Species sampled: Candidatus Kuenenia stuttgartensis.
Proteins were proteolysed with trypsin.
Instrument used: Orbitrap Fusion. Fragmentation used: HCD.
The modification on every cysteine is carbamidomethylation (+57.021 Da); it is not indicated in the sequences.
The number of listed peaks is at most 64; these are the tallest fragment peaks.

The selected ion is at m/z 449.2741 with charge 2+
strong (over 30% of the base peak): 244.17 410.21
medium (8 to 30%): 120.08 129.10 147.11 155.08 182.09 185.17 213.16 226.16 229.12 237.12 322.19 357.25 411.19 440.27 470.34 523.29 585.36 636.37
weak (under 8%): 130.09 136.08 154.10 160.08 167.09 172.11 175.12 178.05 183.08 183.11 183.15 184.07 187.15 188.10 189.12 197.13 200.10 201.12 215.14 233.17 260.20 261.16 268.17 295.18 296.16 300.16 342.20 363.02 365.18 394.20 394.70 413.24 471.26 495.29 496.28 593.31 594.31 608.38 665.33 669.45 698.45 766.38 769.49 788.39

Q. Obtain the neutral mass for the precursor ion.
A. The m/z less the proton mass (1.00728), all multiplied by 2, is 896.534 Da.

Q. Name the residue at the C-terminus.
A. Lysine, symbol K.

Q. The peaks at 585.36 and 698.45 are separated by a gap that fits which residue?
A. The interval measures 113.09 and matches leucine or isoleucine (L/I), residue mass 113.08.

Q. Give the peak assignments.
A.
ion	m/z
y2	244.17
b4-H2O	410.21
b5-H2O	523.29
y1-H2O	129.10
y5	585.36
y1	147.11
y2-H2O	226.16
b4-NH3	411.19
y3	357.25
b6-H2O	636.37
parent-H2O++	440.27
internal LD	229.12
b2-H2O	182.09
y4	470.34
y6	698.45
internal LD-CO	201.12
a2	172.11
internal LDI	342.20
b3-NH3	296.16
y1-NH3	130.09
b3-H2O	295.18
b2-NH3	183.08
b2	200.10
internal ALD	300.16
y7	769.49
internal ALDI	413.24

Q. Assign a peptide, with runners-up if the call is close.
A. {"QALDILPK": "99%"}

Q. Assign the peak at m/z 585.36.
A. At m/z 585.36: y5, corresponding to the last 5 residues (DILPK), charge 1+.

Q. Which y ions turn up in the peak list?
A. y1, y2, y3, y4, y5, y6 and y7.